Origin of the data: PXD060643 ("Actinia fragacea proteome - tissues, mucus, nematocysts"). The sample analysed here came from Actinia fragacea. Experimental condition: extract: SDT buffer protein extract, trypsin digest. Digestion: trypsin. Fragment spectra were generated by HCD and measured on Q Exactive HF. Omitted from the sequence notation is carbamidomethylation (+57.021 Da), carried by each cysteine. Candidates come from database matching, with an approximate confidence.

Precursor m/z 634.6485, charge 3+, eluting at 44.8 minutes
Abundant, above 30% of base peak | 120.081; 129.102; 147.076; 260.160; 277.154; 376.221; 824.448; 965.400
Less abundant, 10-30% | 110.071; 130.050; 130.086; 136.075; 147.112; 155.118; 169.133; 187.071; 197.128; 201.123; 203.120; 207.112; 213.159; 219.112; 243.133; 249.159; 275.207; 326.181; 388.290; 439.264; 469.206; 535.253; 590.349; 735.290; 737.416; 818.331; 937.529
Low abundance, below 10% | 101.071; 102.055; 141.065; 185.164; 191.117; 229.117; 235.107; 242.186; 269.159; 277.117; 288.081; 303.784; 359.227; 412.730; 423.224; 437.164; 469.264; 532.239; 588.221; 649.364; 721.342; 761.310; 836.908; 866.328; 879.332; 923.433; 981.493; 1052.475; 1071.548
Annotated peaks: {"y1+": 147.112, "y2+": 275.207, "y3+": 388.290, "y5+": 590.349, "y6+": 737.416, "y7+": 824.448, "y7++": 412.730, "y8+": 937.529, "y8++": 469.264, "b7+": 761.310, "b8+": 818.331, "b9+": 965.400, "y1-H2O+": 129.102, "y1-NH3+": 130.086, "a2+": 203.120, "int DGD": 288.081, "int SFSD": 437.164, "imm F": 120.081}
Suggested sequence: VMDKDGDGFISFSDLKK
Probability: 99%
Other possibilities: -
Molecular formula: C84H132N20O28S; Share of listed intensity explained: 41%; From protein: Calmodulin-like isoform X1 (LOC116309065, A0A6P8J5S5); Order not shown by the fragments: V1-D7, S13-D14